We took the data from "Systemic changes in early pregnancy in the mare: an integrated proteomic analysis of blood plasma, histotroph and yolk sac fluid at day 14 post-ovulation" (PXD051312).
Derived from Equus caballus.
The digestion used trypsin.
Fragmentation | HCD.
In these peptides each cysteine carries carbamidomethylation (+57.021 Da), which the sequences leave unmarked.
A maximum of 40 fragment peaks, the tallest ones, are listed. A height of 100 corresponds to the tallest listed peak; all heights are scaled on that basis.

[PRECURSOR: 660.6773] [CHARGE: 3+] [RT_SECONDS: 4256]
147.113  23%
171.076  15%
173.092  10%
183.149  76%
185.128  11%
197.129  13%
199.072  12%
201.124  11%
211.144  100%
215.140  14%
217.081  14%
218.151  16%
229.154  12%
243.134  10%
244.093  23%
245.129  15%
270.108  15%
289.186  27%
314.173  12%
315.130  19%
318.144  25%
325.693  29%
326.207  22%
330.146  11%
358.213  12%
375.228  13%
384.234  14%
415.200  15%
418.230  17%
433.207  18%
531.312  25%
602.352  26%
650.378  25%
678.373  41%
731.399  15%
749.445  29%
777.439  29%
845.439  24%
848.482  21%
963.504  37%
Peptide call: VQRFFVADTANEALEAAK
Probability: 0.99
Modifications: none
Formula: C88H138N24O28
Theoretical neutral mass: 1979.0112 Da
Mass error: -0.6 ppm
Share of listed intensity explained: 48%
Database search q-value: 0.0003
Species: Equus caballus
Precursor neutral mass: 1979.010 Da
Residues whose order the peaks leave open: V1-R3, T9-A10, A13-L14
Identified fragments:
- y_1, 147.113
- y_2-NH3, 201.124
- y_2, 218.151
- y_3, 289.186
- int EAL, 314.173
- int ANE, 315.130
- b_3, 384.234
- y_4, 418.230
- int FVAD, 433.207
- b_4, 531.312
- y_6, 602.352
- a_5, 650.378
- b_5, 678.373
- y_7, 731.399
- a_6, 749.445
- b_6, 777.439
- y_8, 845.439
- b_7, 848.482
- b_8, 963.504